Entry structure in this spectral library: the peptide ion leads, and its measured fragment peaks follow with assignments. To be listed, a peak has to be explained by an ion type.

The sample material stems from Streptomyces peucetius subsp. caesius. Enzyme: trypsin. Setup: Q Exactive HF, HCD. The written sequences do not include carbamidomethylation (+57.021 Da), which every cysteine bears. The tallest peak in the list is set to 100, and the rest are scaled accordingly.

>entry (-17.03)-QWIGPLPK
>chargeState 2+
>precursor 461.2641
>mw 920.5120
|mass|intensity|Annotation|
|---|---|---|
|70.066|15|immonium P|
|84.045|2|a1|
|84.081|5|immonium K-NH3|
|86.097|100|immonium L/I|
|101.072|1|immonium Q|
|101.108|2|immonium K|
|127.087|3|internal GP-CO|
|129.102|7|y1-H2O|
|130.086|3|y1-NH3|
|143.118|3|internal IG-CO|
|147.113|6|y1|
|155.081|5|internal GP|
|159.092|3|immonium W|
|171.113|3|internal IG|
|183.149|5|internal PL-CO|
|211.144|1|internal PL|
|226.155|10|y2-H2O|
|244.166|54|y2|
|268.167|3|internal IGP|
|270.124|10|a2|
|280.108|4|b2-H2O|
|298.118|7|b2|
|357.251|2|y3|
|383.211|1|a3|
|411.202|2|b3|
|454.303|4|y4|
|468.223|3|b4|
|511.325|36|y5|
|624.407|6|y6|
Estimated confidence: 99%

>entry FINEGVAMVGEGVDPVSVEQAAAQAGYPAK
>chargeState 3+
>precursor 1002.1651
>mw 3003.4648
|mass|intensity|Annotation|
|---|---|---|
|218.150|14|y2|
|228.135|5|internal IN|
|233.165|13|a2|
|240.098|6|internal EQ-H2O|
|244.093|15|internal NE|
|258.108|9|internal EQ|
|261.158|7|b2|
|266.150|15|internal PVS-H2O|
|271.141|5|internal QAA|
|284.162|9|internal PVS|
|297.194|7|y3-H2O|
|301.114|9|internal NEG|
|312.155|7|internal VDP|
|315.203|100|y3|
|400.183|8|internal NEGV|
|478.267|27|y4|
|504.243|8|b4|
|535.287|16|y5|
|606.326|19|y6|
|640.328|6|internal PVSVEQ|
|660.329|7|b6|
|714.344|9|b7-NH3|
|717.349|6|y7-NH3|
|731.374|9|b7|
|734.386|9|y7|
|805.421|24|y8|
|845.382|12|b8-NH3|
|862.420|7|b8|
|876.454|29|y9|
|944.443|8|b9-NH3|
|947.484|14|y10|
|961.472|13|b9|
|1058.511|10|y11-NH3|
|1075.547|12|y11|
|1204.590|24|b12|
|1303.655|11|b13|
|1390.687|15|y14|
|1586.811|11|y16|
Estimated confidence: 99%

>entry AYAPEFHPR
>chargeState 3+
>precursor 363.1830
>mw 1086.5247
|mass|intensity|Annotation|
|---|---|---|
|84.045|5|immonium E-H2O|
|110.072|12|immonium H|
|120.081|13|immonium F|
|136.076|100|immonium Y|
|175.119|18|y1|
|199.109|14|internal PE-CO|
|207.113|55|a2|
|227.103|19|internal PE|
|235.108|13|b2|
|255.145|4|y2-NH3|
|272.172|27|y2|
|285.136|4|internal FH|
|334.168|4|y5-H2O^2+|
|391.701|24|y6^2+|
|409.231|8|y3|
|556.301|31|y4|
|685.340|22|y5|
|782.395|8|y6|
Estimated confidence: 99%

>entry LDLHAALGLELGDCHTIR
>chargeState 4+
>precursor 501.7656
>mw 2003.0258
|mass|intensity|Annotation|
|---|---|---|
|143.118|67|internal LG-CO|
|158.092|10|y1-NH3|
|171.113|37|internal LG|
|175.119|86|y1|
|197.129|40|internal TI-H2O|
|201.123|16|a2|
|209.105|21|internal HA|
|215.139|73|internal TI|
|225.124|19|internal LE-H2O|
|229.119|9|b2|
|243.133|20|internal LE|
|251.151|22|internal LH|
|254.653|8|y4-H2O^2+|
|263.658|16|y4^2+|
|280.141|9|internal HAA|
|286.140|8|internal LGD|
|288.203|40|y2|
|298.098|11|internal CH|
|300.155|16|internal GLE|
|322.188|17|internal LHA|
|334.669|17|y5-H2O^2+|
|343.674|50|y5^2+|
|371.236|37|y3-H2O|
|389.251|73|y3|
|393.225|16|internal LHAA|
|401.187|21|y6^2+|
|420.693|20|y7-H2O^2+|
|429.699|90|y7^2+|
|437.216|23|internal DLHA|
|451.267|17|a4|
|479.263|26|b4|
|486.240|51|y8^2+|
|522.306|14|a5|
|526.310|61|y4|
|541.757|44|y9-H2O^2+|
|550.300|46|b5|
|550.761|8|y9^2+|
|593.343|17|a6|
|621.336|64|b6|
|686.342|56|y5|
|734.421|15|b7|
|763.446|11|a8|
|791.443|68|b8|
|801.366|21|y6|
|858.389|100|y7|
|971.471|25|y8|
Estimated confidence: 99%

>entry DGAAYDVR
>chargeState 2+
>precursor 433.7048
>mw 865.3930
|mass|intensity|Annotation|
|---|---|---|
|72.081|6|immonium V|
|88.040|11|a1|
|101.072|4|internal GA-CO|
|115.087|7|internal AA-CO|
|129.066|4|internal GA|
|136.076|11|immonium Y|
|143.082|3|internal AA|
|145.061|19|a2|
|158.092|5|y1-NH3|
|173.056|78|b2|
|175.119|19|y1|
|200.102|2|internal GAA|
|207.113|5|internal AY-CO|
|215.103|3|internal DV|
|216.097|8|a3|
|226.083|2|b3-H2O|
|235.108|3|internal AY|
|244.093|35|b3|
|257.161|5|y2-NH3|
|274.187|100|y2|
|315.130|2|b4|
|350.133|3|internal AYD|
|389.214|16|y3|
|552.277|21|y4|
|623.315|25|y5|
|694.352|3|y6|
Estimated confidence: 99%